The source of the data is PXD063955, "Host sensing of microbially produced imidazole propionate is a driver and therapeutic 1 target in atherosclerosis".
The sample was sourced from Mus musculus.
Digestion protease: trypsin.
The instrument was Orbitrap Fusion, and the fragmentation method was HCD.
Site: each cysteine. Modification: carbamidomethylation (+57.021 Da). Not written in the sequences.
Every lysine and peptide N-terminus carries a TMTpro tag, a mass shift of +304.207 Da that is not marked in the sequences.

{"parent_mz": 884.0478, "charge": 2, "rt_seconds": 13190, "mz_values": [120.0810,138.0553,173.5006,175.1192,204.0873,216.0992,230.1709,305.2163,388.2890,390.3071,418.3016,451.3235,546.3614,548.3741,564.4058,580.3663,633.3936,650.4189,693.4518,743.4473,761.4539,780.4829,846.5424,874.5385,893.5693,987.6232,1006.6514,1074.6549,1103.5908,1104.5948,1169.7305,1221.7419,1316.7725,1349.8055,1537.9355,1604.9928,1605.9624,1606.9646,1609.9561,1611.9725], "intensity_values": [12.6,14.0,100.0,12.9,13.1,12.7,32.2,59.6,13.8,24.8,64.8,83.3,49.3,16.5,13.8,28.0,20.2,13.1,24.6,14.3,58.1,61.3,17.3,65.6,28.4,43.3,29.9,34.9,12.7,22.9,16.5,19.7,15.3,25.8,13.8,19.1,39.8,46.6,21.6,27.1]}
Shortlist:
- LQSQLLSIEK, probability 50%
- LQSQLLSLEK, probability 50%
These differ only by I and L, which have the same mass.
Observed mass: 1766.081 Da
Matched peaks, assuming the first: 451.3235 (y1), 874.5385 (b5), 418.3016 (b1), 780.4829 (y4), 305.2163 (whole tag), 761.4539 (b4), 546.3614 (b2), 987.6232 (b6), 1074.6549 (b7), 1006.6514 (y6), 893.5693 (y5), 580.3663 (y2), 1349.8055 (y9), 390.3071 (a1), 693.4518 (y3), 633.3936 (b3), 1221.7419 (y8), 846.5424 (a5), 1169.7305 (b8-H2O), 1316.7725 (b9), 743.4473 (b4-H2O), 216.0992 (internal-QS)